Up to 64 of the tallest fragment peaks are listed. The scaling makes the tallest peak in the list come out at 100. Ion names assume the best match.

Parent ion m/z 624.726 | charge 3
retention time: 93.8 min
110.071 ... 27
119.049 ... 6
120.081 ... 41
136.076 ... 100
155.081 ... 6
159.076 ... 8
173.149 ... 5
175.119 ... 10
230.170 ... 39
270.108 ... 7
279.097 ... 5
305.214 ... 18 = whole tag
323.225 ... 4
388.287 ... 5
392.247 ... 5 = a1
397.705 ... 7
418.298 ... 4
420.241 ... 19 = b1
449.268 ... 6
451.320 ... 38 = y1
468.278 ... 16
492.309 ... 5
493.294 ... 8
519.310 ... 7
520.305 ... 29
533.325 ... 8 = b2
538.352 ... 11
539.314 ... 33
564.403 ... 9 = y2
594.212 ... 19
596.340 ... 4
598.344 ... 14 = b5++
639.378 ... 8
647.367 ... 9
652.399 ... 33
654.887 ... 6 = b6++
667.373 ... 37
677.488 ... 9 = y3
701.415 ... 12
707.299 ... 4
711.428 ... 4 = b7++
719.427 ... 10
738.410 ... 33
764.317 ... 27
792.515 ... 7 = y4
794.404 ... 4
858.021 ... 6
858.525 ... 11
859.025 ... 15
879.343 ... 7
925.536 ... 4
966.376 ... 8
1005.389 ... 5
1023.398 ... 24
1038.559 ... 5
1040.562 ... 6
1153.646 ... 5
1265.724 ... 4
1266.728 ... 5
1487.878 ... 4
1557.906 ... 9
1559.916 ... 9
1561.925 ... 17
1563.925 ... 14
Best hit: [TMTpro]-DLK[TMTpro]DDLIK[TMTpro] (0.90)
Elemental formula: C66[13C]21H149N13[15N]6O24
Theoretical neutral mass: 1871.1549 Da
Matched intensity: 16%
Protein match: CDK2-associated and cullin domain-containing protein 1 (CACUL1, Q86Y37)
Protein's organism: Homo sapiens
Residues whose order the peaks leave open: K3-D4

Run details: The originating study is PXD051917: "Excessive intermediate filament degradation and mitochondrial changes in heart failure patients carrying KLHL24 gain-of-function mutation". Sample origin: Homo sapiens. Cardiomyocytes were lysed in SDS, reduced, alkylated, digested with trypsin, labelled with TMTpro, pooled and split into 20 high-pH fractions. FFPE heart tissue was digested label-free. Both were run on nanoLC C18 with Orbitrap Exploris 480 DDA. For digestion, trypsin was used. Note that the data were acquired on Orbitrap Exploris 480 with HCD fragmentation.